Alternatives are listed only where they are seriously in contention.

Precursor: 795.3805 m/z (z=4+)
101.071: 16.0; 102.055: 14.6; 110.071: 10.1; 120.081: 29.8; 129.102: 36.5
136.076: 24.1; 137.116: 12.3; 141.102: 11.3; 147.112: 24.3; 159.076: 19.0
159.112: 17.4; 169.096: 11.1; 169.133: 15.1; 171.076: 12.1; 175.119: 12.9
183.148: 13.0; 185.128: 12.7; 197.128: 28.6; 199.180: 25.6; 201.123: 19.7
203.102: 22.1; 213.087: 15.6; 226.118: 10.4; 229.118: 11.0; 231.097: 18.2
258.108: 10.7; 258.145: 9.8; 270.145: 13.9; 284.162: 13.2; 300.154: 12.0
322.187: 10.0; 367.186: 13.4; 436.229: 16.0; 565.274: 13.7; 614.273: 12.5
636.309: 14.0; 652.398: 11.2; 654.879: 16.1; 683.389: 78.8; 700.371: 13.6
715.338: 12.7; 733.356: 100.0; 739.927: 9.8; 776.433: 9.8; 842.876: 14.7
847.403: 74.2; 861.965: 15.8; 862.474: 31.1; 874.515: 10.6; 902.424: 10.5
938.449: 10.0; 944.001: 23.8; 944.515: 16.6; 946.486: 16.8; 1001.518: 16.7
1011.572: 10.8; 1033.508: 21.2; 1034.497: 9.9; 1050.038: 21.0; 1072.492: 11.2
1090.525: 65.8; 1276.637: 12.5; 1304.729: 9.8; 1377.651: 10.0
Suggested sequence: TEQGGAH(+57.02)FSVSSLAEGSVTSVGSVNPAENFR
ID confidence: doubtful
Precursor neutral mass: 3177.493 Da
Peak assignments:
101.071: 16.0 immonium Q; 102.055: 14.6 immonium E; 110.071: 10.1 immonium H; 120.081: 29.8 immonium F; 129.102: 36.5 n/a
136.076: 24.1 n/a; 137.116: 12.3 n/a; 141.102: 11.3 int(PA-CO); 147.112: 24.3 n/a; 159.076: 19.0 n/a
159.112: 17.4 n/a; 169.096: 11.1 int(PA); 169.133: 15.1 n/a; 171.076: 12.1 n/a; 175.119: 12.9 y1
183.148: 13.0 n/a; 185.128: 12.7 int(LA); 197.128: 28.6 n/a; 199.180: 25.6 n/a; 201.123: 19.7 int(SL)
203.102: 22.1 a2; 213.087: 15.6 b2-H2O; 226.118: 10.4 n/a; 229.118: 11.0 n/a; 231.097: 18.2 b2
258.108: 10.7 int(EQ); 258.145: 9.8 n/a; 270.145: 13.9 n/a; 284.162: 13.2 n/a; 300.154: 12.0 n/a
322.187: 10.0 y2; 367.186: 13.4 y6^2; 436.229: 16.0 y3; 565.274: 13.7 y4; 614.273: 12.5 b12-H2O^2
636.309: 14.0 y5; 652.398: 11.2 n/a; 654.879: 16.1 n/a; 683.389: 78.8 n/a; 700.371: 13.6 n/a
715.338: 12.7 b14^2; 733.356: 100.0 y6; 739.927: 9.8 n/a; 776.433: 9.8 n/a; 842.876: 14.7 b17-H2O^2
847.403: 74.2 y7; 861.965: 15.8 n/a; 862.474: 31.1 n/a; 874.515: 10.6 n/a; 902.424: 10.5 y18-NH3^2
938.449: 10.0 n/a; 944.001: 23.8 n/a; 944.515: 16.6 n/a; 946.486: 16.8 n/a; 1001.518: 16.7 n/a
1011.572: 10.8 n/a; 1033.508: 21.2 y9; 1034.497: 9.9 n/a; 1050.038: 21.0 n/a; 1072.492: 11.2 n/a
1090.525: 65.8 y10; 1276.637: 12.5 y12; 1304.729: 9.8 n/a; 1377.651: 10.0 n/a

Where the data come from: Source organism: Homo sapiens. Conditions of this sample: strain: HEK293T; material: nuclear extract pull-down; extract: mononucleosome pull-down, in-gel digest; bait: H2AK119ub1 mononucleosome and unmodified H2A mononucleosome mixed. Enzyme used for proteolysis: trypsin. Instrument: Q Exactive (fragmentation by HCD).